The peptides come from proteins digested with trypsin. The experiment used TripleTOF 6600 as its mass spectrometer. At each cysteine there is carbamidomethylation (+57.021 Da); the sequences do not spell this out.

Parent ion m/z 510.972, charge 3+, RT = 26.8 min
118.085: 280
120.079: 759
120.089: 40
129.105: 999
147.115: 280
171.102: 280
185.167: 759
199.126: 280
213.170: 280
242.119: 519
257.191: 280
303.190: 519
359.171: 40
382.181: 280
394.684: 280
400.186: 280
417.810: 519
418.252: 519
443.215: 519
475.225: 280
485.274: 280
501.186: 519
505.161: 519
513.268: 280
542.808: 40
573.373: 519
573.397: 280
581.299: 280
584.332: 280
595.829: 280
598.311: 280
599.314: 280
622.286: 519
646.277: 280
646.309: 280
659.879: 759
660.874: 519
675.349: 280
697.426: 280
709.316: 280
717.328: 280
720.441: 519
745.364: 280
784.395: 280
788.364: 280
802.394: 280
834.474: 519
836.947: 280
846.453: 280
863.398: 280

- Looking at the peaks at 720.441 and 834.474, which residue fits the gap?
  That is a gap of 114.033, so it matches asparagine (N) (residue mass 114.043).

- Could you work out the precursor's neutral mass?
  Using (m/z − 1.00728) × 3, the mass is 1529.894 Da.

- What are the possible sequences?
  VIKGEGINFANIKK
Certainty: 0.99

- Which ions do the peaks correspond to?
  immonium F	120.079
y1-H2O	129.105
y1	147.115
a2	185.167
y5	573.373
y11++	595.829
y12++	659.879
b7	697.426
y6	720.441
y7	834.474

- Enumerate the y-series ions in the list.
  y1, y5, y6, y7, y11 and y12.

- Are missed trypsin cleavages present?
  The enzyme failed to cut after K3 and K13, giving a count of 2.